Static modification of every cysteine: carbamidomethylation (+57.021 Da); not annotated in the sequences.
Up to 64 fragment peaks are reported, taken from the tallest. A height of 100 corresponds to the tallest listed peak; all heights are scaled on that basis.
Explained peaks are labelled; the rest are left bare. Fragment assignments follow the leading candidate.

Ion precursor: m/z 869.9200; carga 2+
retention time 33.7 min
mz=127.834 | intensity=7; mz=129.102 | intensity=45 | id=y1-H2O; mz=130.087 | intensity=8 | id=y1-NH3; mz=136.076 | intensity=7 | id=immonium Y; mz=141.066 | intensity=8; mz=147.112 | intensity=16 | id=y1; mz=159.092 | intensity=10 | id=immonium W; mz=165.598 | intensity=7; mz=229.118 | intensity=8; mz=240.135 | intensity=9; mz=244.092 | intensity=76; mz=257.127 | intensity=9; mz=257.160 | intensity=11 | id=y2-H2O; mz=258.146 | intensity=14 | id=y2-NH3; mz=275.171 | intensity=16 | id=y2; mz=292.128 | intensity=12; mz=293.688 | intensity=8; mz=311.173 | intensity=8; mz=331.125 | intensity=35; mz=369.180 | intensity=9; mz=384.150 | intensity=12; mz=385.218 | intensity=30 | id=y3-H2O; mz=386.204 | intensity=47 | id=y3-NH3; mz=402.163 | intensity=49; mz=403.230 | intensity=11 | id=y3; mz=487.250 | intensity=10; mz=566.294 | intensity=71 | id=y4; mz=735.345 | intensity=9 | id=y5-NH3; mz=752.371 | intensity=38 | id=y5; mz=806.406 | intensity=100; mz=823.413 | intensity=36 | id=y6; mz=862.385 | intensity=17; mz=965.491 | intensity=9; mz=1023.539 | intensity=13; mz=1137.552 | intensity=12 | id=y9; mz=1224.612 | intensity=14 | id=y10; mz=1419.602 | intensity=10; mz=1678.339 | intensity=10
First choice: [Acetyl]-ASQSVSSNLAWYQQK
Chance of being right: 99%
Modifications: acetylation on the N-terminus; Calculated mass: 1737.8322 Da; Precursor error: -3.9 ppm; Bond coverage: 8 of 14; Observed mass: 1737.825 Da

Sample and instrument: The sample comes from Homo sapiens. Cleavage enzyme: trypsin. Note that fragmentation was by HCD.